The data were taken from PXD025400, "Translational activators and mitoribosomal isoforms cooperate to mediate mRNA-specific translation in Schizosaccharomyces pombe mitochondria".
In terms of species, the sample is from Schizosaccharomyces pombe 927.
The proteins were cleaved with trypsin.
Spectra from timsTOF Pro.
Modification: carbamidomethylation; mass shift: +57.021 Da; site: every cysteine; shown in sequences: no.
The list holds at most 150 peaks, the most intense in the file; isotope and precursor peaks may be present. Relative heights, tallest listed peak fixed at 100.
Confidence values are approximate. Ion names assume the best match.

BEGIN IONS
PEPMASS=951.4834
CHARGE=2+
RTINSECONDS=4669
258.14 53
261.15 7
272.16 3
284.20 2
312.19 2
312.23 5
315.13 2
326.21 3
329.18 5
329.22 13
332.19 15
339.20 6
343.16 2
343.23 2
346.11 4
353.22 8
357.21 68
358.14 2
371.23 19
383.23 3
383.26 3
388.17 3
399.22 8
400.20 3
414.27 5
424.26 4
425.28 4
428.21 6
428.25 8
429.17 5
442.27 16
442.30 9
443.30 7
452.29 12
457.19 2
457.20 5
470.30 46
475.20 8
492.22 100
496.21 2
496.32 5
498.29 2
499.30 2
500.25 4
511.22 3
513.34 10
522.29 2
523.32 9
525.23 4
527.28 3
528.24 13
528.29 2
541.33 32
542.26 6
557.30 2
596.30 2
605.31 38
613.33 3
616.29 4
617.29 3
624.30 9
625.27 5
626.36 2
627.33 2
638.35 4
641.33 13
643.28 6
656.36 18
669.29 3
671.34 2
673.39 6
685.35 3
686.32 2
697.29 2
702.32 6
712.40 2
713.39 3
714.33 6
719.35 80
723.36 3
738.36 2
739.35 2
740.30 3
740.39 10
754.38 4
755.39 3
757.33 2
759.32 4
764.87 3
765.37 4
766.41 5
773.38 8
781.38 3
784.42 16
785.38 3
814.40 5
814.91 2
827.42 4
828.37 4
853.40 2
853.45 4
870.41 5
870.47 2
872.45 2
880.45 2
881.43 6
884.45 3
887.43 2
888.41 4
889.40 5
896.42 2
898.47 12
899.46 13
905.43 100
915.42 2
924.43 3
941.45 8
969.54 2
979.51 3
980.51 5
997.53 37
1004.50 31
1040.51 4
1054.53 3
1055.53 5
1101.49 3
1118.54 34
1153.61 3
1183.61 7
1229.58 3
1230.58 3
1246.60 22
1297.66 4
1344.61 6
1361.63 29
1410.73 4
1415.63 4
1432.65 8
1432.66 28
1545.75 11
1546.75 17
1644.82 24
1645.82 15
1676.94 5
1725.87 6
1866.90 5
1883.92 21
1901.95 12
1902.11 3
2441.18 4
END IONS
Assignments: 261.15 -> y2 +NK | 332.19 -> y3 +A | 492.22 -> y4 +C | 605.31 -> y5 +I | 719.35 -> y6 +N | 905.43 -> y7 +W | 1004.50 -> y8 +V | 1118.54 -> y9 +N | 1246.60 -> y10 +Q | 1361.63 -> y11 +D | 1432.66 -> y12 +A | 1545.75 -> y13 +L | 773.38 -> y13^2+ | 1644.82 -> y14 +V | 872.45 -> y15^2+ +V | 258.14 -> b3 +SAV | 357.21 -> b4 +V | 470.30 -> b5 +L | 541.33 -> b6 +A | 656.36 -> b7 +D | 784.42 -> b8 +Q | 898.47 -> b9 +N | 997.53 -> b10 +V | 1183.61 -> b11 +W | 1297.66 -> b12 +N | 1410.73 -> b13 +I | 475.20 -> y4-NH3 | 702.32 -> y6-NH3 | 888.41 -> y7-NH3 | 1229.58 -> y10-NH3 | 1344.61 -> y11-NH3 | 1415.63 -> y12-NH3 | 764.87 -> y13-NH3^2+ | 814.40 -> y14-NH3^2+ | 1725.87 -> y15-H2O | 339.20 -> b4-H2O | 452.29 -> b5-H2O | 523.32 -> b6-H2O | 638.35 -> b7-H2O | 766.41 -> b8-H2O | 880.45 -> b9-H2O | 881.43 -> b9-NH3 | 979.51 -> b10-H2O | 980.51 -> b10-NH3 | 329.22 -> a4 | 442.30 -> a5 | 513.34 -> a6 | 870.47 -> a9 | 1901.95 -> precursor | 284.20 -> int VLA | 312.23 -> int VVL | 315.13 -> int ADQ | 358.14 -> int DQN | 383.26 -> int AVVL | 388.17 -> int NIC | 399.22 -> int VLAD | 428.21 -> int LADQ | 429.17 -> int ADQN | 457.20 -> int DQNV | 765.37 -> y13-NH3^2+ M+1 | 814.91 -> y14-NH3^2+ M+1 | 899.46 -> b9 M+1 | 1230.58 -> y10-NH3 M+1 | 1546.75 -> y13 M+1 | 1645.82 -> y14 M+1
Sequences that fit:
* SAVVLADQNVWNICANK (prob. 0.99)
Modified residues: only the fixed ones; Elemental formula: C82H132N24O26S; Calculated mass: 1900.9465 Da; Share of listed intensity explained: 74%; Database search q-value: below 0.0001; Protein match: Glycerol dehydrogenase 1 (gld1, O13702); Location: 93-109; Taxon: Schizosaccharomyces pombe; Measured neutral mass: 1900.952 Da; Residues whose order the peaks leave open: S1-A2, N16-K17